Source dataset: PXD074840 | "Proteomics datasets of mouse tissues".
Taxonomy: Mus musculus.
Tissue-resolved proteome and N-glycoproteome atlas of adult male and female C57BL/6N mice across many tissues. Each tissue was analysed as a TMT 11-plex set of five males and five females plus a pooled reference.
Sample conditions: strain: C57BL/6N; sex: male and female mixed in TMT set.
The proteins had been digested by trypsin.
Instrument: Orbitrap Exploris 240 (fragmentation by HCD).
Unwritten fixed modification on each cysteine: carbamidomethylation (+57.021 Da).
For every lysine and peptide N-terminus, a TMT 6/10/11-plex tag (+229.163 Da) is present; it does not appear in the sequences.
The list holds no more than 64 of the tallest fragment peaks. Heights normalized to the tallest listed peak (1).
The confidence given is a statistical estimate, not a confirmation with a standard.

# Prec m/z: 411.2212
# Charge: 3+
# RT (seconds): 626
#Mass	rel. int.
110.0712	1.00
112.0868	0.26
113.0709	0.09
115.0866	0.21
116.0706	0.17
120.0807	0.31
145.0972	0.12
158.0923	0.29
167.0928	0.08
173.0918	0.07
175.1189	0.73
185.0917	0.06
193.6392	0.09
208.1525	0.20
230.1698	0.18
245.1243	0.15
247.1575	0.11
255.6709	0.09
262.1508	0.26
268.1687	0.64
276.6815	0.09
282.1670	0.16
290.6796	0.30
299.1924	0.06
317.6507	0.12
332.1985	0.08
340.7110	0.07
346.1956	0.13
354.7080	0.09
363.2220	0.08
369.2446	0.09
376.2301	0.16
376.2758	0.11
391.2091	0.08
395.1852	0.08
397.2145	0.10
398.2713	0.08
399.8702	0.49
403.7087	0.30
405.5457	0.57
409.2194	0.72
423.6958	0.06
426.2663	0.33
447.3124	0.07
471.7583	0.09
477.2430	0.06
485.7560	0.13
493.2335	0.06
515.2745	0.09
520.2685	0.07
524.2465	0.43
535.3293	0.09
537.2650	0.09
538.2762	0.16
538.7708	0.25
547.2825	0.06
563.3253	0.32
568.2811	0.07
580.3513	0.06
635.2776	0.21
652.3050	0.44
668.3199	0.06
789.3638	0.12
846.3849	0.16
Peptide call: RGHQDFSR (prob. 99%)
PTMs: only the fixed ones
Molecular formula: C49[13C]4H83N18[15N]O15
Calculated mass: 1230.6421 Da
Precursor error: -0.2 ppm
Share of listed intensity explained: 65%
Bonds covered: 7 of 7
From protein: Cytoskeleton-associated protein 4 (Ckap4, Q8BMK4)
Position in protein: 118-125
Measured neutral mass: 1230.642 Da
Fragment matches:
y1 175.12
y2 262.15
y3 409.22
y4 524.25
y5 652.31
y6 789.36
y6^2 395.19
y7 846.38
y7^2 423.70
b1^2 193.64
b3 580.35
b3^2 290.68
b4^2 354.71
b6^2 485.76
y1-NH3 158.09
y2-NH3 245.12
y3-H2O 391.21
y5-NH3 635.28
y5-H2O^2 317.65
b2-NH3 426.27
b3-NH3 563.33
b3-NH3^2 282.17
b4-NH3^2 346.20
b5-NH3^2 403.71
b6-NH3^2 477.24
b7-H2O^2 520.27
precursor-NH3^3 405.55
imm. H 110.07
imm. R-NH3 112.09
imm. F 120.08
cleaved tag 230.17